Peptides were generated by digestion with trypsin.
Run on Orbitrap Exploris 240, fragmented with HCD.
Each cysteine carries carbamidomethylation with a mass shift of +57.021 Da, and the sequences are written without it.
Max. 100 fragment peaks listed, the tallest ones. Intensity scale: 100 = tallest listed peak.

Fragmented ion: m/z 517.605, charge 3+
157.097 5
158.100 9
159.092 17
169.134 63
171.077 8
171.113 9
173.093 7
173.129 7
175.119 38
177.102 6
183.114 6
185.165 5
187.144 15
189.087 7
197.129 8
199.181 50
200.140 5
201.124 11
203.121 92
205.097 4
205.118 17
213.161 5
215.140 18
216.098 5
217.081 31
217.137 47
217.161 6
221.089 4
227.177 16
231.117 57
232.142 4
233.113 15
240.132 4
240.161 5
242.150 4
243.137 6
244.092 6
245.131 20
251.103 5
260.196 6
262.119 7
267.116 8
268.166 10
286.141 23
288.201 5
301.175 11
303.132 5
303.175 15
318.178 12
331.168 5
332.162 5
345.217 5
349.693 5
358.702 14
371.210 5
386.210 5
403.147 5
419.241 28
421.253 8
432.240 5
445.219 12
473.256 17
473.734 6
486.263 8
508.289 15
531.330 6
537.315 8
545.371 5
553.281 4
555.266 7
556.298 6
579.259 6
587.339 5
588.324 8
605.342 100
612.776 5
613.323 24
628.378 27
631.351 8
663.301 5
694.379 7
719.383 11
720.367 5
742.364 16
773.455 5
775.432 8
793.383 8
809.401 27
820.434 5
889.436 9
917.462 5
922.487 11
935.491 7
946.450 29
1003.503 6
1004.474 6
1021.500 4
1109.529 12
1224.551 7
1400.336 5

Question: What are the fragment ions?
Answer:
m/z 175.119: y1
m/z 421.253: y3
m/z 508.289: y4
m/z 605.342: y5
m/z 303.175: y5(2+)
m/z 719.383: y6
m/z 820.434: y7
m/z 1021.500: y9
m/z 245.131: b2
m/z 946.450: b9
m/z 587.339: y5-H2O
m/z 588.324: y5-NH3
m/z 917.462: y8-NH3
m/z 1003.503: y9-H2O
m/z 1004.474: y9-NH3
m/z 217.137: a2
m/z 303.132: internal SNT
m/z 332.162: internal PSF

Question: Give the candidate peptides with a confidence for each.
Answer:
1. LMATLSNTNPSFVR | 99%

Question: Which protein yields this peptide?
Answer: Myosin-14 (MYH14, Q7Z406), residues 681 to 694.

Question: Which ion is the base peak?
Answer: The peak at m/z 605.342 is the ion y5, which here means the last 5 residues (PSFVR), charge 1+.

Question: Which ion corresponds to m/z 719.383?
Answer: What appears at m/z 719.383 is y6, namely the last 6 residues (NPSFVR), charge 1+.

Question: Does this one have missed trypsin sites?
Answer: It has none.